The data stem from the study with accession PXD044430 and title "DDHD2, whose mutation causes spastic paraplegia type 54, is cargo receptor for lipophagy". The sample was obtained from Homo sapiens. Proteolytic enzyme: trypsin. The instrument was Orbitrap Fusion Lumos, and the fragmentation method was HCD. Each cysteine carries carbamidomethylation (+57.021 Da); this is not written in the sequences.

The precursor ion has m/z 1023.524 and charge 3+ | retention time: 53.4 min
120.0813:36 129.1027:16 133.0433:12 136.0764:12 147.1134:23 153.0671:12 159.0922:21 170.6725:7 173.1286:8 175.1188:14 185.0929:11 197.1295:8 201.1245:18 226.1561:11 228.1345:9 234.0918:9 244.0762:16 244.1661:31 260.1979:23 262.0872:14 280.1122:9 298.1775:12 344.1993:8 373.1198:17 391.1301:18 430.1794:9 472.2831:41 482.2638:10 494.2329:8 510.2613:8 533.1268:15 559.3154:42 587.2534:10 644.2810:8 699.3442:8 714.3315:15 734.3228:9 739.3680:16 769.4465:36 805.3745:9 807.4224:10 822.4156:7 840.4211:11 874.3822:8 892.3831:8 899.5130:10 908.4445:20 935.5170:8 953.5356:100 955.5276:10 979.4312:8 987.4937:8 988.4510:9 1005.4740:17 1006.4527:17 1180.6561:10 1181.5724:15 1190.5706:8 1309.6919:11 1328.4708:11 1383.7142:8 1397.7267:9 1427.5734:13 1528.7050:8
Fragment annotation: 147.1134 -> y(1) | 260.1979 -> y(2) | 472.2831 -> y(4) | 559.3154 -> y(5) | 769.4465 -> y(7) | 953.5356 -> y(9) | 1180.6561 -> y(11) | 1309.6919 -> y(12) | 262.0872 -> b(2) | 391.1301 -> b(3) | 587.2534 -> b(5) | 734.3228 -> b(6) | 892.3831 -> b(8) | 1005.4740 -> b(9) | 1190.5706 -> b(11) | 129.1027 -> y(1)-H2O | 935.5170 -> y(9)-H2O | 244.0762 -> b(2)-H2O | 373.1198 -> b(3)-H2O | 874.3822 -> b(8)-H2O | 133.0433 -> a(1) | 234.0918 -> a(2) | 173.1286 -> int(SL-CO) | 185.0929 -> int(PS) | 197.1295 -> int(PV) | 201.1245 -> int(SL) | 228.1345 -> int(NL) | 298.1775 -> int(LPS) | 344.1993 -> int(PVF) | 482.2638 -> int(PSPIS) | 510.2613 -> int(PISPD) | 120.0813 -> imm(F) | 159.0922 -> imm(W)
Suggested sequence: CTEPVFASLANVLGNWENLPSPISPDIK
Probability correct: 0.99
Calculated monoisotopic mass: 3067.5325 Da
Share of listed intensity explained: 63%
Bonds covered: 15 of 27
From protein: SCY1-like protein 2 (SCYL2, Q6P3W7)
Location: 118-145
Organism: Homo sapiens
Termini: one end was not made by the enzyme
Order not fixed by the main ion series: C1-T2, P4-V5, A7-S8, A10-N11, V12-W16, N18-L19, P20-S21, P22-I23, P25-D26